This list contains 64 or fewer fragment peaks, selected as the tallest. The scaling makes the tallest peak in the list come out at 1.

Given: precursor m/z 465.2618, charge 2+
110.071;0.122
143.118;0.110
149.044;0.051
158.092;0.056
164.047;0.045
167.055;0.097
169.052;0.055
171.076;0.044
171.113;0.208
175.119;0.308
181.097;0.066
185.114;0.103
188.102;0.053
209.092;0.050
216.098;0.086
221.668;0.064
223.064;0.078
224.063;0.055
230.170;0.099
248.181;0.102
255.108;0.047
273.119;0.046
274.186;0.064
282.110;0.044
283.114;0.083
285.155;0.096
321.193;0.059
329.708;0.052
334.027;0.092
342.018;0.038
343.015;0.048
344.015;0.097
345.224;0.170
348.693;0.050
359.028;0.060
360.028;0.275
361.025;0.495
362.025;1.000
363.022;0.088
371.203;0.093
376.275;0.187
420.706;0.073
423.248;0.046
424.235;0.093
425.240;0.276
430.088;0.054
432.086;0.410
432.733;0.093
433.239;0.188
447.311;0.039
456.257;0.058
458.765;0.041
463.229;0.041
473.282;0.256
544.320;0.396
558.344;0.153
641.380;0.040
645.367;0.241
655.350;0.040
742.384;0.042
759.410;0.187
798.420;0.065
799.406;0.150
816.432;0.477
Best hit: LGNTAQAVR
Certainty: 99%
Modified residues: none; Molecular formula: C38H68N14O13; Matched intensity: 36%; Measured neutral mass: 928.509 Da; Order taken from the database: none
Labelled peaks: 143.118 is a2 | 158.092 is y1-NH3 | 171.113 is b2 | 175.119 is y1 | 255.108 is int(GNT-H2O) | 273.119 is int(GNT) | 274.186 is y2 | 285.155 is b3 | 345.224 is y3 | 371.203 is y7-H2O²⁺ | 456.257 is precursor-H2O²⁺ | 473.282 is y4 | 544.320 is y5 | 645.367 is y6 | 742.384 is y7-NH3 | 759.410 is y7 | 798.420 is y8-H2O | 799.406 is y8-NH3 | 816.432 is y8

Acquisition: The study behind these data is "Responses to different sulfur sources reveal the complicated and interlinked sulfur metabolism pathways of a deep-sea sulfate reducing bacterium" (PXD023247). Sampled organism(s): Oceanidesulfovibrio marinus. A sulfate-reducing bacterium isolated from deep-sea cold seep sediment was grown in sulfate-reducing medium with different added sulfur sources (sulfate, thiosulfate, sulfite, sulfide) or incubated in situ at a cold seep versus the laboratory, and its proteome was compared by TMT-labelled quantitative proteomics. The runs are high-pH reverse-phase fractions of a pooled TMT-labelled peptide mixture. The sample: run type: fraction series; strain: CS1; material: cells. Digestion was done with trypsin. Note that the data were acquired on Q Exactive Plus with HCD fragmentation.